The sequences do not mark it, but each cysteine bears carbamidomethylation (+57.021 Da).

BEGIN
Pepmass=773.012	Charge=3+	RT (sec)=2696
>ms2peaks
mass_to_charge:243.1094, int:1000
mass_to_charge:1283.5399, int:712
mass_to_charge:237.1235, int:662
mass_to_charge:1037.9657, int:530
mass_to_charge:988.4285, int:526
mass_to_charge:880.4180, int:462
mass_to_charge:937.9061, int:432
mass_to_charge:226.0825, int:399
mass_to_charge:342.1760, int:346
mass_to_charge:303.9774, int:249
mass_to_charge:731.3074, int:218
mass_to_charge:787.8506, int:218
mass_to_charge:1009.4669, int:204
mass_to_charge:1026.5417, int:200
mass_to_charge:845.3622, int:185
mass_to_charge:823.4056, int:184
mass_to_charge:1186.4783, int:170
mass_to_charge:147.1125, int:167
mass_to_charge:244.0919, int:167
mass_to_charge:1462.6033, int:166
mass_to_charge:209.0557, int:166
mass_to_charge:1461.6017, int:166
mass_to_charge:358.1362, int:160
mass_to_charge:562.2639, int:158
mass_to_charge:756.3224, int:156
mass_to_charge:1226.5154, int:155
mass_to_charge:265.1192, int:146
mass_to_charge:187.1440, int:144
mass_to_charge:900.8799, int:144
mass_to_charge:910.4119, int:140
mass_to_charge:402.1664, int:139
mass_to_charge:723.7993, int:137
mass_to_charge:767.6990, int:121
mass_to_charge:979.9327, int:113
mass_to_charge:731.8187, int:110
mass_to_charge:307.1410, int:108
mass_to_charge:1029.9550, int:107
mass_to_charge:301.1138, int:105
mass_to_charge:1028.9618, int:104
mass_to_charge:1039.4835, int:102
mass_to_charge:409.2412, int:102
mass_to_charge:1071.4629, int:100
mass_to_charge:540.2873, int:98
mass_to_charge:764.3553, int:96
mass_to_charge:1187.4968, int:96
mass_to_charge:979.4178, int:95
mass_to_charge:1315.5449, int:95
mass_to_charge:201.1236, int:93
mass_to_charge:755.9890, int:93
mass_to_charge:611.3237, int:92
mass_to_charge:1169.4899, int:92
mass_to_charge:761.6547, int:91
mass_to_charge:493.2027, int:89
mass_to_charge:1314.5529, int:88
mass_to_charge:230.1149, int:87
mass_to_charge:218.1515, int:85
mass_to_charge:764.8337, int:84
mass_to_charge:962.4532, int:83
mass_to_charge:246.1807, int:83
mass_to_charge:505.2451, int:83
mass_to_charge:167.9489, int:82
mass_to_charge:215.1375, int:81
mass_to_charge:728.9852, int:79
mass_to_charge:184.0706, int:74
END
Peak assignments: y1 +K = 147.1125, y2 +C = 307.1410, y4 +PT = 505.2451, y5 +G = 562.2639, y9 = 1071.4629, y10 +D = 1186.4783, y11 +Q = 1314.5529, y12 +F = 1461.6017, y12^2 = 731.3074, y13^2 +I = 787.8506, y14^2 +D = 845.3622, y16^2 +GQ = 937.9061, y17^2 +T = 988.4285, y18^2 +V = 1037.9657, b2 +NQ = 243.1094, b3 +V = 342.1760, y7-NH3^2 = 402.1664, y15-NH3^2 = 900.8799, y17-H2O^2 = 979.4178, y18-H2O^2 = 1028.9618, b2-NH3 = 226.0825, internal VT = 201.1236, internal QD = 244.0919, internal GQD = 301.1138, internal QDN = 358.1362, y11 iso1 = 1315.5449, y12 iso1 = 1462.6033
First choice: NQVTGQDIFQDNHEEGPTCK, probability 99%
Mods: only the fixed ones
Formula: C95H145N29O37S
Theoretical neutral mass: 2316.0077 Da
Share of listed intensity explained: 51%
Bonds covered: 13 of 19
From protein: X-ray repair cross-complementing protein 5 (XRCC5, A0AAA9T9H6)
Species: Bos taurus
Stretches of unproven order: N1-Q2, G5-Q6, N12-E15, P17-T18

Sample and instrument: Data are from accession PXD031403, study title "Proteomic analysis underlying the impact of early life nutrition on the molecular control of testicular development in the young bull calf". The sample derives from Bos taurus. Conditions of this sample: material: testes parenchyma. The proteins were cleaved with trypsin. The instrument in this experiment was Q Exactive; ions were fragmented by HCD.